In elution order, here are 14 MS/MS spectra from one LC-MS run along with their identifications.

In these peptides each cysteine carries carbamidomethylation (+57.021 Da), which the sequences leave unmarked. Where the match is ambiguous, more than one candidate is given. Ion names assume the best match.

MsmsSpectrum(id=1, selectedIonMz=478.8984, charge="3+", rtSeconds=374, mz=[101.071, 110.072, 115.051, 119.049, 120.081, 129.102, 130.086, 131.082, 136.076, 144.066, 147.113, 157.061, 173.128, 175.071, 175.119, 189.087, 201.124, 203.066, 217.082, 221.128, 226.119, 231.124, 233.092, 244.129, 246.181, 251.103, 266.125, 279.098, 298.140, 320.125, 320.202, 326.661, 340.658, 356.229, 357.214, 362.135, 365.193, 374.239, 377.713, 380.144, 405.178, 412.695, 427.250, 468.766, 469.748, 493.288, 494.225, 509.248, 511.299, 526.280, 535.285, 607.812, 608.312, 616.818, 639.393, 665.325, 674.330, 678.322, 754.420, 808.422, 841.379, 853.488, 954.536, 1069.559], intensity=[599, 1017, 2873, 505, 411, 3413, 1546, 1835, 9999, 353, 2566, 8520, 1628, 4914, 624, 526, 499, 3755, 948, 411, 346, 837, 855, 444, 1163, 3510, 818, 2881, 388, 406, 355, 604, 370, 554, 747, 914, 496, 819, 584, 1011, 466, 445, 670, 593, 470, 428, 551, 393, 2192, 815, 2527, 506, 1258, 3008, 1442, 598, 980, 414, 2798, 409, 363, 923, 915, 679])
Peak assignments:
147.113: y1 +K
246.181: y2 +V
374.239: y3 +Q
511.299: y4 +H
639.393: y5 +K
320.202: y5^2
754.420: y6 +D
377.713: y6^2
853.488: y7 +V
427.250: y7^2
954.536: y8 +T
1069.559: y9 +D
535.285: y9^2
616.818: y10^2 +Y
674.330: y11^2 +D
203.066: b2 +SD
129.102: y1-18
130.086: y1-17
356.229: y3-18
357.214: y3-17
493.288: y4-18
468.766: y8-18^2
526.280: y9-18^2
607.812: y10-18^2
665.325: y11-18^2
175.071: a2
173.128: int(TV-28)
189.087: int(DT-28)
201.124: int(TV)
217.082: int(DT)
244.129: int(DK)
251.103: int(DY-28)
266.125: int(HQ)
279.098: int(DY)
362.135: int(YDT-18)
365.193: int(HQV)
380.144: int(YDT)
509.248: int(DKHQ)
101.071: imm Q
110.072: imm H
136.076: imm Y
Peptide call: SDYDTVDKHQVK, confident
Protein's organism: Myxococcus xanthus
Measured neutral mass: 1433.673 Da

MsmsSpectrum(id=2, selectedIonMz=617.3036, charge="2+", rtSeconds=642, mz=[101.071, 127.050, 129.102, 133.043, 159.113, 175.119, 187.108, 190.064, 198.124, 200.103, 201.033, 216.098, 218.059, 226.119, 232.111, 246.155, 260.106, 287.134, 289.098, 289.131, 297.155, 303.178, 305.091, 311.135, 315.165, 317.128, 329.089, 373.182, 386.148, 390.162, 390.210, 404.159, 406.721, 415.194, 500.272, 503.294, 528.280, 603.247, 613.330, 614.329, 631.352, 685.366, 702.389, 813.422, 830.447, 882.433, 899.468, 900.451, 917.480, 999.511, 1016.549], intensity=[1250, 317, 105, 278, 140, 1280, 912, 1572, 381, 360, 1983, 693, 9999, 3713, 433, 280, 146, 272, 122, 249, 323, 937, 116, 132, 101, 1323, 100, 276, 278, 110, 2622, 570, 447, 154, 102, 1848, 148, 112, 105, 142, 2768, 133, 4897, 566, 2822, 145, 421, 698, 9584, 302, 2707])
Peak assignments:
175.119: y1 +R
246.155: y2 +A
303.178: y3 +G
390.210: y4 +S
503.294: y5 +I
631.352: y6 +Q
702.389: y7 +A
830.447: y8 +Q
917.480: y9 +S
1016.549: y10 +V
218.059: b2 +GC
317.128: b3 +V
404.159: b4 +S
373.182: y4-17
614.329: y6-17
685.366: y7-17
813.422: y8-17
406.721: y8-18^2
899.468: y9-18
900.451: y9-17
386.148: b4-18
190.064: a2
289.131: a3
159.113: int(VS-28)
187.108: int(VS)
200.103: int(QA)
216.098: int(SQ)
232.111: int(CV-28)
260.106: int(CV)
287.134: int(SQA)
297.155: int(VSQ-18)
315.165: int(VSQ)
415.194: int(SQAQ)
101.071: imm Q
133.043: imm C(cam)
Peptide call: GCVSQAQISGAR, confident
Protein's organism: Myxococcus xanthus
Measured neutral mass: 1232.593 Da

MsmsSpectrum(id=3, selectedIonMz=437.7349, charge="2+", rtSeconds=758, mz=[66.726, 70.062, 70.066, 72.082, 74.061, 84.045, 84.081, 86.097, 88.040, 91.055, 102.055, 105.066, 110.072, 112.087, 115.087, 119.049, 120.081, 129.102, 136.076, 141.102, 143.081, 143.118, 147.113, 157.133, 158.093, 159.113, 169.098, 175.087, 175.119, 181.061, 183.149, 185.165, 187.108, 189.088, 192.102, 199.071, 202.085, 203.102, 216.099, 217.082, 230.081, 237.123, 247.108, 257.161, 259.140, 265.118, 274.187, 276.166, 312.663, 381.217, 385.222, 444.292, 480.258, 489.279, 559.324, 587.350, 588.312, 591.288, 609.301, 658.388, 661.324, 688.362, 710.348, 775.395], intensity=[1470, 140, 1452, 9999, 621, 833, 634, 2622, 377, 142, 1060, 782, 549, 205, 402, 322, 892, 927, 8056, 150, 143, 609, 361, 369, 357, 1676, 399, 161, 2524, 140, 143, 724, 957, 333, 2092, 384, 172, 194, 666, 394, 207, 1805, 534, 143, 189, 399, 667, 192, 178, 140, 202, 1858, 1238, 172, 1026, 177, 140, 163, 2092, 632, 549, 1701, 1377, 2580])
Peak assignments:
175.119: y1 +R
274.187: y2 +V
444.292: y4 +GI
559.324: y5 +D
688.362: y6 +E
775.395: y7 +S
187.108: b2 +VS
158.093: y1-17
257.161: y2-17
169.098: b2-18
159.113: a2
189.088: int(SE-28)
199.071: int(SE-18)
217.082: int(SE)
72.082: imm V
84.045: imm E-18
86.097: imm L/I
88.040: imm D
102.055: imm E
112.087: imm R-17
Peptide call: VSEDGIVR, confident
Protein's organism: Myxococcus xanthus
Measured neutral mass: 873.455 Da

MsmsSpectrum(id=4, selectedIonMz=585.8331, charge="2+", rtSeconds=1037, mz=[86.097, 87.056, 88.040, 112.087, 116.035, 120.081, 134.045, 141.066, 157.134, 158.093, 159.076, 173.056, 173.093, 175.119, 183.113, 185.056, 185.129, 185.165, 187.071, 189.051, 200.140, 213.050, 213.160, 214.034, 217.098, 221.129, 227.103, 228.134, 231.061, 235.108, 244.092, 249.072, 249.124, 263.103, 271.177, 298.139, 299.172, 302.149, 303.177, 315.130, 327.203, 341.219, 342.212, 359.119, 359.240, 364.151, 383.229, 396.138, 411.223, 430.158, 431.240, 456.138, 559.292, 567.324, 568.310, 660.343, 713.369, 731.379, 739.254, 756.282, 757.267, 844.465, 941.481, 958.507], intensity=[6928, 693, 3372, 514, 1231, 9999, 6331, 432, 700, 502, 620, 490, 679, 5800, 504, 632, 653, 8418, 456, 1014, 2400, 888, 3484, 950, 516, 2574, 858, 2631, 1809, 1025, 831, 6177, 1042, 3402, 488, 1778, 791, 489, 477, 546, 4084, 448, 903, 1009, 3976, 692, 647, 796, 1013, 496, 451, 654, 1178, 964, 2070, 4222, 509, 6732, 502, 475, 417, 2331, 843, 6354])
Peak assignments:
175.119: y1 +R
303.177: y2 +Q
431.240: y3 +Q
559.292: y4 +Q
660.343: y5 +T
731.379: y6 +A
844.465: y7 +L
958.507: y8 +N
213.160: b2 +VI
327.203: b3 +N
158.093: y1-17
713.369: y6-18
941.481: y8-17
185.165: a2
157.134: int(LA-28)
173.093: int(AT)
185.129: int(LA)
200.140: int(IN-28)
228.134: int(IN)
299.172: int(NLA)
341.219: int(INL)
86.097: imm L/I
87.056: imm N
112.087: imm R-17
Peptide call: VINLATQQQR, confident
Measured neutral mass: 1169.652 Da

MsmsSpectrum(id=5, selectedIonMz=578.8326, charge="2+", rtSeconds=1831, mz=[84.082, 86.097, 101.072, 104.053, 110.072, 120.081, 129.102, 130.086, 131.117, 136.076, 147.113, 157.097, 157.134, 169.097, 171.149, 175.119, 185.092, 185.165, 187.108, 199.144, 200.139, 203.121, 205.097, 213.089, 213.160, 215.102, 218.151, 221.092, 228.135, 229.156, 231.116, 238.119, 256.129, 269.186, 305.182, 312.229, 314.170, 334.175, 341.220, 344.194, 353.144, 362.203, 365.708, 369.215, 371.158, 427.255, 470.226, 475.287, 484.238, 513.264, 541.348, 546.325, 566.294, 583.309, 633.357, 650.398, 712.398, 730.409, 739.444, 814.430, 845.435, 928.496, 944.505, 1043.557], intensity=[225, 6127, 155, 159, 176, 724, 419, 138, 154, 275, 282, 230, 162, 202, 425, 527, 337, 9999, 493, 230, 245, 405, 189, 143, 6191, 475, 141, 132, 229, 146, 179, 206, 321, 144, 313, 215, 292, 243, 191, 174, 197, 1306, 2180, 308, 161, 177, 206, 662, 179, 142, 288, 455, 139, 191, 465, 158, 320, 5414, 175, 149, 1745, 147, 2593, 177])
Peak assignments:
147.113: y1 +K
218.151: y2 +A
305.182: y3 +S
362.203: y4 +G
475.287: y5 +I
546.325: y6 +A
633.357: y7 +S
730.409: y8 +P
365.708: y8^2
845.435: y9 +D
944.505: y10 +V
213.160: b2 +LV
312.229: b3 +V
427.255: b4 +D
129.102: y1-18
130.086: y1-17
200.139: y2-18
344.194: y4-18
712.398: y8-18
185.165: a2
157.097: int(PS-28)
171.149: int(VV-28)
185.092: int(PS)
187.108: int(VD-28)
199.144: int(VV)
213.089: int(DP)
215.102: int(VD)
238.119: int(PSA-18)
256.129: int(PSA)
314.170: int(VVD)
369.215: int(PSAI)
371.158: int(DPSA)
513.264: int(PSAIGS)
84.082: imm K-17
86.097: imm L/I
Peptide call: LVVDPSAIGSAK, confident
Protein's organism: Myxococcus xanthus
Measured neutral mass: 1155.651 Da

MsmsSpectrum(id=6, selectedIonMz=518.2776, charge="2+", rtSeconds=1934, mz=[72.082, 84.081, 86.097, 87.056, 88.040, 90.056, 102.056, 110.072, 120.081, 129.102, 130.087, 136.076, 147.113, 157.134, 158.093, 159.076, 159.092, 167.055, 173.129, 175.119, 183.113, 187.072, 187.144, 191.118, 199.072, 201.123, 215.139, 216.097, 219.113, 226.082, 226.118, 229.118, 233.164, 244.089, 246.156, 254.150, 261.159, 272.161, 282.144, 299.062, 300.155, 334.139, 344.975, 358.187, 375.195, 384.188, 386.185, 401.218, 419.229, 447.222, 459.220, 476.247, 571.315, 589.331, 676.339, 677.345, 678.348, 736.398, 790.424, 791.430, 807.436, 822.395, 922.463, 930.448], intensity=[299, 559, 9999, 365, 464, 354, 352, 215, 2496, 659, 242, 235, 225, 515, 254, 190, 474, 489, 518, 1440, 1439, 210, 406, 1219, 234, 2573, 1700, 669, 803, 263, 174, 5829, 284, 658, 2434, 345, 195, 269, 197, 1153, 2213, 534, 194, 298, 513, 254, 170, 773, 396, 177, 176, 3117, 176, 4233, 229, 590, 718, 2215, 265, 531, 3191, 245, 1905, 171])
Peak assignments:
175.119: y1 +R
246.156: y2 +A
375.195: y3 +E
476.247: y4 +T
589.331: y5 +L
736.398: y6 +F
807.436: y7 +A
922.463: y8 +D
229.118: b2 +LD
300.155: b3 +A
447.222: b4 +F
158.093: y1-17
459.220: y4-17
571.315: y5-18
282.144: b3-18
201.123: a2
272.161: a3
419.229: a4
159.076: int(DA-28)
187.072: int(DA)
187.144: int(LT-28)
191.118: int(AF-28)
215.139: int(LT)
219.113: int(AF)
233.164: int(FL-28)
261.159: int(FL)
334.139: int(DAF)
86.097: imm L/I
88.040: imm D
102.056: imm E
120.081: imm F
Peptide call: LDAFLTEAR, confident
Protein's organism: Myxococcus xanthus
Measured neutral mass: 1034.541 Da

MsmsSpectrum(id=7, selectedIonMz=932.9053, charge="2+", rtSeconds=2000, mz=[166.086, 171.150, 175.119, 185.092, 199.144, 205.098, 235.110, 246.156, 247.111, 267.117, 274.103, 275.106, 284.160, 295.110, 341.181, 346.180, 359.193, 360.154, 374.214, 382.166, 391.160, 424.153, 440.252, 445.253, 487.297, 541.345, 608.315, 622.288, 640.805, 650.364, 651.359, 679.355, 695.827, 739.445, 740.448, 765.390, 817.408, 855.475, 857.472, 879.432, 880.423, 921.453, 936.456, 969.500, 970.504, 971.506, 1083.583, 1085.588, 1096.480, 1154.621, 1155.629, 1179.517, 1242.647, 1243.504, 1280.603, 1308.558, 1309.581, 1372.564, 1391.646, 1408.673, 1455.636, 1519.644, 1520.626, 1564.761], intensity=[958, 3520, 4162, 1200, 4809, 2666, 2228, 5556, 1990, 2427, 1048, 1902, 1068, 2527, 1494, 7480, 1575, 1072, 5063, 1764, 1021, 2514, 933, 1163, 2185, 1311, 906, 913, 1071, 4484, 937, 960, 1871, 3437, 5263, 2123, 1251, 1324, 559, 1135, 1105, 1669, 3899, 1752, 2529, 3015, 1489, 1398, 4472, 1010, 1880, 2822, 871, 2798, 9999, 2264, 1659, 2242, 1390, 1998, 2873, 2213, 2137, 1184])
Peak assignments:
175.119: y1 +R
246.156: y2 +A
374.214: y3 +Q
487.297: y4 +L
650.364: y5 +Y
765.390: y6 +D
879.432: y7 +N
936.456: y8 +G
1096.480: y9 +C
1372.564: y11 +EM(+15.99)
1519.644: y12 +F
199.144: b2 +VV
346.180: b3 +M(+15.99)
622.288: b5 +FE
1179.517: y10-64
1308.558: y11-64
1455.636: y12-64
171.150: a2
424.153: int(M(+15.99)FE)
Peptide call: VVM(+15.99)FEM(+15.99)CGNDYLQAR, confident
Protein's organism: Myxococcus xanthus
Measured neutral mass: 1863.796 Da

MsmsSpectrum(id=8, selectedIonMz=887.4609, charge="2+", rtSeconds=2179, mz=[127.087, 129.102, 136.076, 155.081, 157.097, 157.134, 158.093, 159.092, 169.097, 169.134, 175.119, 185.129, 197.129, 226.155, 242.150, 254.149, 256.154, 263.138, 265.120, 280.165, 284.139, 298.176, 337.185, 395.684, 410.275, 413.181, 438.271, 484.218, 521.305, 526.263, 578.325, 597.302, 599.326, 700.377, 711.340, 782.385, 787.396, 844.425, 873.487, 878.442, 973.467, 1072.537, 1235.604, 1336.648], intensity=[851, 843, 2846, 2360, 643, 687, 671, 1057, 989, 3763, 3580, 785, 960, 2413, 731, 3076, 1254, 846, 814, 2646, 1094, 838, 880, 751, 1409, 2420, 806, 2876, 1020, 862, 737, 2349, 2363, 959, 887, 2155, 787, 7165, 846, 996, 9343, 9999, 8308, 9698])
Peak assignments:
175.119: y1 +R
599.326: y7
700.377: y8 +T
844.425: y10 +GS
973.467: y11 +E
1072.537: y12 +V
1235.604: y13 +Y
1336.648: y14 +T
185.129: b2 +AL
242.150: b3 +G
438.271: b5 +PV
158.093: y1-17
521.305: b6-18
157.134: a2
410.275: a5
127.087: int(GP-28)
155.081: int(GP)
169.134: int(PV-28)
197.129: int(PV)
254.149: int(GPV)
263.138: int(YV)
265.120: int(TY)
280.165: int(PVT-18)
298.176: int(PVT)
136.076: imm Y
Peptide call: ALGPVTYVEGSTGGGGPVR, confident
Protein's organism: Myxococcus xanthus
Measured neutral mass: 1772.907 Da

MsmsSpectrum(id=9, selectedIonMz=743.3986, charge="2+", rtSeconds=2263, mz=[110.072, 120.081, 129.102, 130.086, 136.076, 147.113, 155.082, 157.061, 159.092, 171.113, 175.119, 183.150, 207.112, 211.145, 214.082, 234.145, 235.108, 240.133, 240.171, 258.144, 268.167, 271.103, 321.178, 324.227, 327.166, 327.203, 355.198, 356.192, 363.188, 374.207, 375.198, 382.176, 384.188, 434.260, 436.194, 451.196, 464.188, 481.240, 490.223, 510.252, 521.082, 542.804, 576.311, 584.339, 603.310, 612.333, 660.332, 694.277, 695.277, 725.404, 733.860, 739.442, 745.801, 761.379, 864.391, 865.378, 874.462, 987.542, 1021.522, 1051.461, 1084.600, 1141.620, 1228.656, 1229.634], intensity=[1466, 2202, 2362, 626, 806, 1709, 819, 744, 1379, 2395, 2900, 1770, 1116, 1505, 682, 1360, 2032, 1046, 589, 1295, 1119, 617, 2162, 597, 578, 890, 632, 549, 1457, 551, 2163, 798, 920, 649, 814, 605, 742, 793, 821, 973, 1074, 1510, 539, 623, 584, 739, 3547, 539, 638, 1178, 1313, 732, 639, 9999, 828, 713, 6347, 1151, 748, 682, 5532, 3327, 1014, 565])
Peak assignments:
175.119: y1 +R
375.198: y3 +AE
490.223: y4 +D
603.310: y5 +L
660.332: y6 +G
761.379: y7 +T
874.462: y8 +I
987.542: y9 +I
1084.600: y10 +P
542.804: y10^2
1141.620: y11 +G
1228.656: y12 +S
171.113: b2 +LG
258.144: b3 +S
612.333: b7
240.133: b3-18
327.166: b4-18
384.188: b5-18
481.240: b6-18
584.339: a7
155.082: int(GP)
183.150: int(PI-28)
211.145: int(PI)
268.167: int(GPI)
324.227: int(PII)
355.198: int(SGPI)
Peptide call: LGSSGPIITGLDAER, confident
Protein's organism: Myxococcus xanthus
Measured neutral mass: 1484.783 Da

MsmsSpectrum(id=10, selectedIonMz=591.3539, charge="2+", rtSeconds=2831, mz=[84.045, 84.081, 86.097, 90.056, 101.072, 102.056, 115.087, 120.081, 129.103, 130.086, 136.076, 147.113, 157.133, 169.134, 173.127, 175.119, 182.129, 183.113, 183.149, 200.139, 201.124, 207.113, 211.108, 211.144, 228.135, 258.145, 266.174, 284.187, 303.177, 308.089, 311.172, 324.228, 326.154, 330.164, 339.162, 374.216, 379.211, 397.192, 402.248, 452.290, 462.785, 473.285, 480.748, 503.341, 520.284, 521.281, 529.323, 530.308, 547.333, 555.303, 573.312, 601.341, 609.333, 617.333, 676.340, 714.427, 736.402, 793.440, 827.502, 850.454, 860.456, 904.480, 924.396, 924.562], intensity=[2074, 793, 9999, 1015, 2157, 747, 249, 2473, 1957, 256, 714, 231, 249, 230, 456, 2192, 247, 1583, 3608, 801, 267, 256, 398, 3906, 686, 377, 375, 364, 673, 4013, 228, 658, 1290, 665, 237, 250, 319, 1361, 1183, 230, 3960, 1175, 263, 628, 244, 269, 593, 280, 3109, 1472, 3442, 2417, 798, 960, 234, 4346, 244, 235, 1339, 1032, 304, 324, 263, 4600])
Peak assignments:
175.119: y1 +R
303.177: y2 +Q
402.248: y3 +V
473.285: y4 +A
601.341: y5 +Q
714.427: y6 +L
827.502: y7 +L
924.562: y8 +P
462.785: y8^2
258.145: b3 +SGL
324.228: int(LPL)
452.290: int(PLLQ)
84.045: imm Q-17
86.097: imm L/I
101.072: imm Q
Peptide call: SGLPLLQAVQR, confident
Protein's organism: Myxococcus xanthus
Measured neutral mass: 1180.693 Da

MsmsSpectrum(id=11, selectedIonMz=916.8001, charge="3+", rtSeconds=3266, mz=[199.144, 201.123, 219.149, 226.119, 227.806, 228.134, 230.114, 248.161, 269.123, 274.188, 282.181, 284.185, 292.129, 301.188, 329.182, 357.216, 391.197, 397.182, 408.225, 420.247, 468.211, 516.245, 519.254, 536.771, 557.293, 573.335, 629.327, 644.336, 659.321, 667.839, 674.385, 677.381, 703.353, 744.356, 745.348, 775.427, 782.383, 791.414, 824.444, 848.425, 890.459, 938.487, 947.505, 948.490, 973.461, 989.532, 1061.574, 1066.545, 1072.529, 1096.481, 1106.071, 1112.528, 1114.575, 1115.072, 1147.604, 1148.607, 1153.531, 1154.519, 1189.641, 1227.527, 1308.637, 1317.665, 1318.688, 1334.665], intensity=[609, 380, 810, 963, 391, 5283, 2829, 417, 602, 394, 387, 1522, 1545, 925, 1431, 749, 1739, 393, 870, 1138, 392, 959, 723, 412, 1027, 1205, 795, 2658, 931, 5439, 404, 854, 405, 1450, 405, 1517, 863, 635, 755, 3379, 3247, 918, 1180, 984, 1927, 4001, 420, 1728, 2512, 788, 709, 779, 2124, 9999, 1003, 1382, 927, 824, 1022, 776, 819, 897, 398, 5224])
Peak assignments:
248.161: y2 +TK
420.247: y4 +TA
677.381: y7 +SAV
824.444: y8 +F
938.487: y9 +N
1066.545: y10 +Q
1334.665: y13 +PGN
667.839: y13^2
703.353: y14^2 +A
782.383: y16^2 +SA
230.114: b3 +TGA
329.182: b4 +V
557.293: b6 +LD
973.461: b10
1072.529: b11 +V
301.188: y3-18
573.335: y6-17
1317.665: y13-17
659.321: y13-17^2
226.119: int(APG)
228.134: int(GAV)
269.123: int(PGN)
397.182: int(PGNQ)
516.245: int(PDGFV)
629.327: int(PDGFVI)
Peptide call: TGAVLDPDGFVISAAPGNQNFSAVTATK, confident
Protein's organism: Myxococcus xanthus
Measured neutral mass: 2747.378 Da

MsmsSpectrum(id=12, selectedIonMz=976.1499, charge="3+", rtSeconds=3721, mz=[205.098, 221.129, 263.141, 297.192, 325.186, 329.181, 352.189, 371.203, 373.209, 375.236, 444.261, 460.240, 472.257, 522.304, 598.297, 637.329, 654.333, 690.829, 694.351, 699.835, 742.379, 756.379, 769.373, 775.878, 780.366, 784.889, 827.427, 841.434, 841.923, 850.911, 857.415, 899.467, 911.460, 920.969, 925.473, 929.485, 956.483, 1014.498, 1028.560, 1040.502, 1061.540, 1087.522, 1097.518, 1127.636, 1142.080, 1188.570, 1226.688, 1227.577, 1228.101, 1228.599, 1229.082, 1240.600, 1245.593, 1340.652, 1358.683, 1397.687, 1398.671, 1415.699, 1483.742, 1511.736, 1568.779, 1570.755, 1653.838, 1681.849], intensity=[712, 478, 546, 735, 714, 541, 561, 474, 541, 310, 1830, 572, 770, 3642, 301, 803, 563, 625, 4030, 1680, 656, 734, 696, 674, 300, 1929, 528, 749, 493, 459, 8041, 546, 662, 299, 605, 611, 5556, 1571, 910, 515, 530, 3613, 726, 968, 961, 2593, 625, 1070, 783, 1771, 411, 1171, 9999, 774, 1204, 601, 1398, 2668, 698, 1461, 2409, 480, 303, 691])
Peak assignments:
375.236: y3 +SIR
522.304: y4 +F
637.329: y5 +D
694.351: y6 +G
857.415: y7 +Y
956.483: y8 +V
1087.522: y9 +M
1188.570: y10 +T
1245.593: y11 +G
1358.683: y12 +I
1415.699: y13 +G
1142.080: y21^2
1228.101: y23^2 +GD
205.098: b2 +FG
472.257: b5 +GPI
899.467: b9
1014.498: b10 +D
1240.600: b12 +PE
1398.671: b14 +TG
699.835: b14^2
1511.736: b15 +L
756.379: b15^2
1568.779: b16 +G
784.889: b16^2
1681.849: b17 +I
841.434: b17^2
1227.577: y11-18
1340.652: y12-18
1397.687: y13-18
690.829: b14-18^2
775.878: b16-18^2
911.460: b19-18^2
444.261: a5
263.141: int(VY)
325.186: int(GGPI)
329.181: int(TGLG)
371.203: int(DVR)
1228.599: y23^2+i
Peptide call: FGGPIGDVRDPETGLGIGTMVYGDFSIR, confident
Protein's organism: Myxococcus xanthus
Measured neutral mass: 2925.428 Da

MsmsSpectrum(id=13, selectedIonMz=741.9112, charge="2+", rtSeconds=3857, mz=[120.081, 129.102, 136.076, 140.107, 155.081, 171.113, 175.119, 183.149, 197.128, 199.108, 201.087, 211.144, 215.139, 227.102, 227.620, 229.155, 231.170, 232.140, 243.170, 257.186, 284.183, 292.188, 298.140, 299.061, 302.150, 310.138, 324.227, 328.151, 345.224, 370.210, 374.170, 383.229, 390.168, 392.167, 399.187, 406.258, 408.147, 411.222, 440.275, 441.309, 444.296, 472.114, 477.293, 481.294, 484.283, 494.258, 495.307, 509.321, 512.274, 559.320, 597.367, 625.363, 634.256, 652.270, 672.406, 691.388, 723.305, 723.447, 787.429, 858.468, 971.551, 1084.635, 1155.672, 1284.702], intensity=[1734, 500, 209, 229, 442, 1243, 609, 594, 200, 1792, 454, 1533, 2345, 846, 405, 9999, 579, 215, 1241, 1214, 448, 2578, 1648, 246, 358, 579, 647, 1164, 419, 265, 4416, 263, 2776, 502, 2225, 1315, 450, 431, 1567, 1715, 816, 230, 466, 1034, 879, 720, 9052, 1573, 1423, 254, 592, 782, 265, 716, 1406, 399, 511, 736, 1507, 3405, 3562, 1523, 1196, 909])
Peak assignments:
175.119: y1 +R
232.140: y2 +G
345.224: y3 +L
444.296: y4 +V
559.320: y5 +D
672.406: y6 +L
787.429: y7 +D
858.468: y8 +A
971.551: y9 +L
1084.635: y10 +L
1155.672: y11 +A
691.388: y13^2 +PE
199.108: b2 +TP
328.151: b3 +E
399.187: b4 +A
512.274: b5 +L
310.138: b3-18
494.258: b5-18
171.113: a2
298.140: int(PEA)
411.222: int(PEAL)
Peptide call: TPEALLADLDVLGR, confident
Protein's organism: Myxococcus xanthus
Measured neutral mass: 1481.808 Da

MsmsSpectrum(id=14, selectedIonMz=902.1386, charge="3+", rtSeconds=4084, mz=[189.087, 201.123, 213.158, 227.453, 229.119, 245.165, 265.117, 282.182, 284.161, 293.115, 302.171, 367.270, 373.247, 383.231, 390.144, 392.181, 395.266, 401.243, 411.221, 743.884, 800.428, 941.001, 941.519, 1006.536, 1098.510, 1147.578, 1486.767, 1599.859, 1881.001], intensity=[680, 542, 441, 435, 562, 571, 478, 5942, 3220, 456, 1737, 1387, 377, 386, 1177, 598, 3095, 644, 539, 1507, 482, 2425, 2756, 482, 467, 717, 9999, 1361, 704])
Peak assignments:
1147.578: y10
1486.767: y13 +PIE
743.884: y13^2
1599.859: y14 +L
800.428: y14^2
1881.001: y17 +PAL
941.001: y17^2
1006.536: y18^2 +M
189.087: b2 +TS
302.171: b3 +I
401.243: b4 +V
284.161: b3-18
383.231: b4-18
201.123: int(SI)
213.158: int(IV)
229.119: int(VE)
265.117: int(EY-28)
282.182: int(PAL)
293.115: int(EY)
392.181: int(VEY)
395.266: int(PALL)
Peptide call: TSIVEYMPALLPIEDADISKELEK, probable
Protein's organism: Myxococcus xanthus
Measured neutral mass: 2703.394 Da

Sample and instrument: Organism(s): Myxococcus xanthus DK 1622. Sample conditions: strain: DK1622 derivative. Proteins were digested with trypsin. Mass spectrometer: Q Exactive.